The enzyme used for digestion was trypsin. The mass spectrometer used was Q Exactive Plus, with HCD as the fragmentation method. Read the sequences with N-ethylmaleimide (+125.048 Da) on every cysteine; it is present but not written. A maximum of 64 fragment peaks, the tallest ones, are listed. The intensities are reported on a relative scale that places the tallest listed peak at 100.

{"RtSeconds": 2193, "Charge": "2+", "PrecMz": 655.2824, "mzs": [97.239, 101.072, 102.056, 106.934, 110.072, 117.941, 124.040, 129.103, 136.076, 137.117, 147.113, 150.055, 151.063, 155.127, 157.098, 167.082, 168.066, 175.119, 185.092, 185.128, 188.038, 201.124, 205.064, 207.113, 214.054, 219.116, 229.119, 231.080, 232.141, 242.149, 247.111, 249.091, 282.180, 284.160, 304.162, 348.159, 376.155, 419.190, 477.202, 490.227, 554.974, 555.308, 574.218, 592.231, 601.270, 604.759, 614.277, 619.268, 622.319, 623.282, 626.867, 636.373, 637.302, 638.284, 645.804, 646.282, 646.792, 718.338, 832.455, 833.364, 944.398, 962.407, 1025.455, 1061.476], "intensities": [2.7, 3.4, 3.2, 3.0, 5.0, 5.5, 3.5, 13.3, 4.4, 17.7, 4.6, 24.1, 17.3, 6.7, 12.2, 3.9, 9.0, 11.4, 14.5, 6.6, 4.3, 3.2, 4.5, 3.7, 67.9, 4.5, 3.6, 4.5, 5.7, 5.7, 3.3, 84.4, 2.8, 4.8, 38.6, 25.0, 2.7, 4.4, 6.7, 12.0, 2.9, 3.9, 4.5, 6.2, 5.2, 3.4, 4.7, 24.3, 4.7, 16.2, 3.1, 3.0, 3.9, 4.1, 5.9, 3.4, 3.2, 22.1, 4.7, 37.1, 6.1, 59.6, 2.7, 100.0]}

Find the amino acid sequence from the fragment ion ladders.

Precursor: m/z 655.2824; charge: 2+; neutral mass: 1308.550 Da.

The y series goes from the C-terminus, and its starting value is water plus a proton (19.018):
y1 175.119: +156.101 = R
y2 304.162: +129.043 = E
y3 419.190: +115.028 = D
y4 490.227: +71.037 = A
y5 619.268: +129.041 = E
y6 718.338: +99.070 = V
y7 833.364: +115.026 = D
y8 962.407: +129.043 = E
y9 1061.476: +99.069 = V
Beyond the last y ion, up to the whole peptide (MH+): 248.08 = a gap, perhaps M(+15.99) + T

Reading from the N-terminal end, the b series starts at a proton (1.007):
b2 249.091: +248.084 = a gap, perhaps M(+15.99) + T
b3 348.159: +99.068 = V
b4 477.202: +129.043 = E
b5 592.231: +115.029 = D

What the steps support is [gap 248.084]VEDVEADER; they leave the rest open.

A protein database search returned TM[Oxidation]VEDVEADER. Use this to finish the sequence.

TM[Oxidation] accounts for the 248.084 gap (calc. 248.083).
Total: 1308.550 Da calculated, 1308.550 Da from the precursor.

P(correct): 99%
Interpreted peaks:
102.06	imm(E)
175.12	y1
185.09	b2-CH4SO
201.12	internal VE-CO
219.12	internal M[Oxidation]V-CO
229.12	internal VE
231.08	b2-H2O
247.11	internal M[Oxidation]V
249.09	b2
284.16	b3-CH4SO
304.16	y2
348.16	b3
376.16	internal M[Oxidation]VE
419.19	y3
477.20	b4
490.23	y4
574.22	b5-H2O
592.23	b5
604.76	y10++
619.27	y5
623.28	prec-CH4SO++
646.28	prec-H2O++
718.34	y6
833.36	y7
944.40	y8-H2O
962.41	y8
1061.48	y9